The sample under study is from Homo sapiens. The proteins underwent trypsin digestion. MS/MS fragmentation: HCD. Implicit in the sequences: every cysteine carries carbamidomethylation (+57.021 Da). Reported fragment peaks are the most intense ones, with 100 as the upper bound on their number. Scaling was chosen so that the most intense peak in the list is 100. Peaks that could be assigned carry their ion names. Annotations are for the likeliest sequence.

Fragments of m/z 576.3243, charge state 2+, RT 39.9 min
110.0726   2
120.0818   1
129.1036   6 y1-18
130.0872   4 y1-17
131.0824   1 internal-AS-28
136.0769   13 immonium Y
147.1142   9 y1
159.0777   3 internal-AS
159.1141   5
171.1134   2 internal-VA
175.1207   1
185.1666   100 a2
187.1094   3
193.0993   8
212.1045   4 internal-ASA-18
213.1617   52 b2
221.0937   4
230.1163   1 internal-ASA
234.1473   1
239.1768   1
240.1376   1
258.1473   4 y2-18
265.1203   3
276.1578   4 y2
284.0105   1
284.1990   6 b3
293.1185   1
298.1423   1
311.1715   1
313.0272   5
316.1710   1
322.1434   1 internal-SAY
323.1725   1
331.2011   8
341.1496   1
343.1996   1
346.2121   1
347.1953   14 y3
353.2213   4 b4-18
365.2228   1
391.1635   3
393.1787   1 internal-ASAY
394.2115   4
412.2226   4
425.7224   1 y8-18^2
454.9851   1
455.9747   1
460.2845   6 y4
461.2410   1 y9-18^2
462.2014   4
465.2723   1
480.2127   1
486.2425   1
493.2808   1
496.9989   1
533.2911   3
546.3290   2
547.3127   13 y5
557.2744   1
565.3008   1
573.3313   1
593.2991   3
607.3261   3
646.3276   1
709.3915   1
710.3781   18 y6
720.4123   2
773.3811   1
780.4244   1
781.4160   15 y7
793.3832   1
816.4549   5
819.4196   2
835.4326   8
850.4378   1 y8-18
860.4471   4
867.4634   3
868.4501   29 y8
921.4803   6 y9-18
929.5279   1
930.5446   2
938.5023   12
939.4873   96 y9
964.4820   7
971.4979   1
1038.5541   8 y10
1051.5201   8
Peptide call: LVASAYSIAQ(deam)K
Assignment confidence: secure, 99%
Chemical formula: C52H86N12O17 | Mass error: +9.2 ppm | Protein match: 3'(2'),5'-bisphosphate nucleotidase 1 (BPNT1, O95861) | Position in protein: 11-21 | Precursor neutral mass: 1150.634 Da | Order not fixed by the main ion series: none